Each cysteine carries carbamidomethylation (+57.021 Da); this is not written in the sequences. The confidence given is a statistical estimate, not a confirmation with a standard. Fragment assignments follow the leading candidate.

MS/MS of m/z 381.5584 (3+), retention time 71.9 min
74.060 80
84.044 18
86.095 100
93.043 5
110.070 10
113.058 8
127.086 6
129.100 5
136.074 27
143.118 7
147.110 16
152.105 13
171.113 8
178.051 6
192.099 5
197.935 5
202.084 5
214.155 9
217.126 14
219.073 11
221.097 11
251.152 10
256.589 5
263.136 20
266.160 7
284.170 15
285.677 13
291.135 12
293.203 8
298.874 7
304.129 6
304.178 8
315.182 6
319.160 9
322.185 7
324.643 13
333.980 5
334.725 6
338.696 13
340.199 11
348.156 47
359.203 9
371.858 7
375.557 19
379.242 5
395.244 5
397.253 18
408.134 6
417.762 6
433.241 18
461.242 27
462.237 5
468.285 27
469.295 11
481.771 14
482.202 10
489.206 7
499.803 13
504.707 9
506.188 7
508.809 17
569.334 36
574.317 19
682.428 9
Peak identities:
147.11,y1 +K
74.06,y1^2
284.17,y2 +H
397.25,y3 +I
468.29,y4 +A
569.33,y5 +T
682.43,y6 +L
291.14,b2 +[+26.0157]-TY
348.16,b3 +G
461.24,b4 +I
574.32,b5 +L
129.10,y1-H2O
266.16,y2-H2O
379.24,y3-H2O
417.76,y8-H2O^2
263.14,a2
433.24,a4
375.56,precursor-H2O^3
143.12,int(GI-CO)
171.11,int(GI)
322.19,int(AIH)
86.10,imm L/I
110.07,imm H
136.07,imm Y
Top candidate: [+26.0157]-TYGILTAIHK
ID confidence: probable, 90%
Mods: an acetaldehyde adduct on the N-terminus
Mass error: +3.3 ppm
Intensity explained: 61%
Bonds covered: 8 of 9
Protein: A-type ATP synthase subunit A (atpA, I3R1D1)
Position in protein: 522-531
Protein's organism: Haloferax mediterranei
Neutral mass: 1141.653 Da

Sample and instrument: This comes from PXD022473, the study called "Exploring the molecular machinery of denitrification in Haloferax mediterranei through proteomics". The sample is from Haloferax mediterranei ATCC 33500. Conditions of this sample: strain: R-4 (ATCC 33500); material: membrane fraction (detergent micelles); genotype: wild type; treatment: anaerobic with 50 mM nitrate (denitrifying); time: 6 days anaerobic incubation; medium: 20% salt water with 0.5% yeast extract; extract: Triton X-100 solubilised membrane proteins; method: reversed-phase peptide LC, positive ESI QTOF, Auto MS/MS. Proteins were cut into peptides with trypsin. The spectra were recorded with CID fragmentation.